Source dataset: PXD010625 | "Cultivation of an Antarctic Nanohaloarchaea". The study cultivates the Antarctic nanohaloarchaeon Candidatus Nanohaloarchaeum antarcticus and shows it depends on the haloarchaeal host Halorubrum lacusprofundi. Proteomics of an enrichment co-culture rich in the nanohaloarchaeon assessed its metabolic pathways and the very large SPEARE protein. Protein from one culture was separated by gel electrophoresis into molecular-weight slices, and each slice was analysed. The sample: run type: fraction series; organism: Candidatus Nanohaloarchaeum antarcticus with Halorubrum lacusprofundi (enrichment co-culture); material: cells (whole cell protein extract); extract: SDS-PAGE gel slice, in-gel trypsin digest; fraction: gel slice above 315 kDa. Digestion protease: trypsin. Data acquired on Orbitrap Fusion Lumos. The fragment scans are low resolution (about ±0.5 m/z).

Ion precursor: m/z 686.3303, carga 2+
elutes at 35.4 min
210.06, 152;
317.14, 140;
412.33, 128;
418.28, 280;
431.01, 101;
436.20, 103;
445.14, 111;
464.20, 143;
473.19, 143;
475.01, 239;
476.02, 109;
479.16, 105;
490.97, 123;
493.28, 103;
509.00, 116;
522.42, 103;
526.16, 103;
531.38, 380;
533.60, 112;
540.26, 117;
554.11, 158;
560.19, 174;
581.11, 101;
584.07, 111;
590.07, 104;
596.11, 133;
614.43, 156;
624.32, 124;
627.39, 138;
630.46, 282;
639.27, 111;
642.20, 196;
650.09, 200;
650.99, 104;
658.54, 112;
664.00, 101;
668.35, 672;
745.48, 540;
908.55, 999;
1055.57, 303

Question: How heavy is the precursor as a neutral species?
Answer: It is 1370.646 Da, since (m/z − 1.00728) × 2 gives that value.

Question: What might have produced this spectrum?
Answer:
- SDNFYDVLGVSR (0.99)

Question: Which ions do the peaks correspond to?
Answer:
| m/z | ion |
|---|---|
| 418.28 | y4 |
| 531.38 | y5 |
| 630.46 | y6 |
| 745.48 | y7 |
| 908.55 | y8 |
| 1055.57 | y9 |
| 317.14 | b3 |
| 464.20 | b4 |
| 627.39 | b5 |
| 436.20 | a4 |

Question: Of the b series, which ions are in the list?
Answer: b3, b4 and b5.

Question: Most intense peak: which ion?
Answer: The peak at m/z 908.55 is y8: the last 8 residues (YDVLGVSR), charge 1+.